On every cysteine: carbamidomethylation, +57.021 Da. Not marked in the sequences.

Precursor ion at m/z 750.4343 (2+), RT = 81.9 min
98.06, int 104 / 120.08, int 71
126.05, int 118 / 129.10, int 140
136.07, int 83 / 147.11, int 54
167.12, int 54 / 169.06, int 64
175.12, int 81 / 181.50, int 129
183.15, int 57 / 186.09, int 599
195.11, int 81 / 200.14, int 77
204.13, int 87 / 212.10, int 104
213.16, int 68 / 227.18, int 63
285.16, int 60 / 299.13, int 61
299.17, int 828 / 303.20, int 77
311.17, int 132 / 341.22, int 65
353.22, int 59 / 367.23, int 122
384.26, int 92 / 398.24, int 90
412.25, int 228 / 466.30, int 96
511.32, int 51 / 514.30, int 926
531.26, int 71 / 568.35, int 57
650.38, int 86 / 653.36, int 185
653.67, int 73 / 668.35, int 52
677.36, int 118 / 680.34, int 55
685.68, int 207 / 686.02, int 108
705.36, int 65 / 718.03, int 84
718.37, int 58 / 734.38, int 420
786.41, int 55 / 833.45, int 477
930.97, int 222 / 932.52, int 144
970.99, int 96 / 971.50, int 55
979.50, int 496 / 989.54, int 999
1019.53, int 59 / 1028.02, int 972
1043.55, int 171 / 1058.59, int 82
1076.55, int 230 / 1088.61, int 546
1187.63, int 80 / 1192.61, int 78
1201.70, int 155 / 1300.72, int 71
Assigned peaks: y1 (147.11), y2 (204.13), y3 (303.20), y5 (514.30), y6 (677.36), y7 (734.38), y8 (833.45), y9 (932.52), y10 (989.54), y11 (1088.61), y12 (1201.70), b2 (186.09), b3 (299.17), b4 (412.25), b5 (511.32), b6 (568.35), y1-H2O (129.10), b2-NH3 (169.06), b7-NH3 (650.38), a4 (384.26), internal PN (212.10), internal LV (213.16), internal LL (227.18), internal PNV (311.17), internal NLL (341.22), Y immonium (136.07)
Hits:
* ANLLVGVVGYPNVGK [secure, 99%]
Mods: none
Matched intensity: 58%
Protein's organism: Toxoplasma gondii

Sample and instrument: organism=Toxoplasma gondii ME49. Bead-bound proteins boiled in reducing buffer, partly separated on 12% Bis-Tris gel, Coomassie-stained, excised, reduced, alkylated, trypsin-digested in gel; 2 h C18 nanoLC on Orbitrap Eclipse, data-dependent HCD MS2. Sample conditions: strain: ME49; extract: in-gel tryptic digest. Digestion of the proteins employed trypsin. Instrument = Orbitrap Eclipse.